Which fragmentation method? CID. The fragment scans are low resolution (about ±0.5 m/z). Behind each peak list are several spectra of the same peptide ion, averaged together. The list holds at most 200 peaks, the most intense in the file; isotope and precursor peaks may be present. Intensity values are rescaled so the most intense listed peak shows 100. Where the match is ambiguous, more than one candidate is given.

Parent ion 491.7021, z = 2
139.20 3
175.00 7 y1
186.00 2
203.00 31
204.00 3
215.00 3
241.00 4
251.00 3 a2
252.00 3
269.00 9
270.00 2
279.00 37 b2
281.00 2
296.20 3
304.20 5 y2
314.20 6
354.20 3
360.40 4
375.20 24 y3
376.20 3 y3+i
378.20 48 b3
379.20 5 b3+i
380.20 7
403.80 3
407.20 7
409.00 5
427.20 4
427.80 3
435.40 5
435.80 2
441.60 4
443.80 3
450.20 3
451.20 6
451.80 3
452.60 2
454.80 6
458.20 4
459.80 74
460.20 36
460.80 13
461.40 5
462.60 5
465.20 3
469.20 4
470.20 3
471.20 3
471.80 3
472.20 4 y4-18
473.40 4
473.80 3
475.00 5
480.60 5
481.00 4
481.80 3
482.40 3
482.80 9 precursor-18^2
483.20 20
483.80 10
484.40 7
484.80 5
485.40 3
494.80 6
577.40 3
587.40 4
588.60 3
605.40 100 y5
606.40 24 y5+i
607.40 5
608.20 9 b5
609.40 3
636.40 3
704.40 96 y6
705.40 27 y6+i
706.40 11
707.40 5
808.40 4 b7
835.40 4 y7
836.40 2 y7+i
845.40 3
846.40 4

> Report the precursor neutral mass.
First m/z − 1.00728, then × 2: 981.390 Da.

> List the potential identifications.
M[Oxidation]MVDDAER
P(correct): 0.95

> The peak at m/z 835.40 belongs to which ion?
m/z 835.40 = y7; the last 7 residues (MVDDAER), charge 1+.